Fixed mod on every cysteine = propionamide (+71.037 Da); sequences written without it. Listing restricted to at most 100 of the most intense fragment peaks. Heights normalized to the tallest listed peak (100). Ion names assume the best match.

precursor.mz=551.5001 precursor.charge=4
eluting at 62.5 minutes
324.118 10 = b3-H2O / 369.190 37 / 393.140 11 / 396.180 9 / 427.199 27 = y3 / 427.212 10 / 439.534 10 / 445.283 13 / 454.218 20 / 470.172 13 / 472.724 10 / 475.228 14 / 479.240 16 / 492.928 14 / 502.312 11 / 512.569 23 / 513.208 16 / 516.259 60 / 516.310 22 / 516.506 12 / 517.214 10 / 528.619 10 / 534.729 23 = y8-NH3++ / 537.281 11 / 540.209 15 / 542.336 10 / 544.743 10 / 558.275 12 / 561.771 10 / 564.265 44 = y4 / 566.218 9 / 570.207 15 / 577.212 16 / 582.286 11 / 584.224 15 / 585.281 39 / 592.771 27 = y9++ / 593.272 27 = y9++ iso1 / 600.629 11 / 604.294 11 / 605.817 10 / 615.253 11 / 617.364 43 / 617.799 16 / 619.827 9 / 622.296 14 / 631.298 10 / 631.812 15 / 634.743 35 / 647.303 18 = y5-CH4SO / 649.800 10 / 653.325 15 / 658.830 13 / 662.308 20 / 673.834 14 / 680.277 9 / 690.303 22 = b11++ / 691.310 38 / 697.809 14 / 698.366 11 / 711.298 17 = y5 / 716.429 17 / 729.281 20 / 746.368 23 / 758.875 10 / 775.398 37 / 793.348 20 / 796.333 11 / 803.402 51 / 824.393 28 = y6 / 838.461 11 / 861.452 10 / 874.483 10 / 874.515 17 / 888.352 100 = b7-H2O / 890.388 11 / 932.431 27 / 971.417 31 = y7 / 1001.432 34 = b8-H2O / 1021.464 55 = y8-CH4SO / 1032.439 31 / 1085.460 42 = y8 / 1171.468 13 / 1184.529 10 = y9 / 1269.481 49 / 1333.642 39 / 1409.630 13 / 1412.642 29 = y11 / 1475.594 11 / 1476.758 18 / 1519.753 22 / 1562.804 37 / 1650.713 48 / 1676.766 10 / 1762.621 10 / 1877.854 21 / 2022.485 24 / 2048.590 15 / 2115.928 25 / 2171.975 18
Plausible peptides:
* EPDCFKDIVNM[+15.9949]LM[+15.9949]HHDR: confident, 99%
Modified residues: oxidation on M11 and oxidation on M13
Calculated monoisotopic mass: 2201.9656 Da
Precursor error: +2.6 ppm
Intensity explained: 26%
Cleavages seen: 8 of 16
Source protein: Glycogen phosphorylase, brain form (PYGB, P11216)
Position in protein: 755-771
Organism: Homo sapiens
Measured neutral mass: 2201.971 Da

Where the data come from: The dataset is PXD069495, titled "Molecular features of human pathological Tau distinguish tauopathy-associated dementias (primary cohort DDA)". The sample originates from Homo sapiens. The proteins were cleaved with trypsin. Mass spectrometer: timsTOF Pro.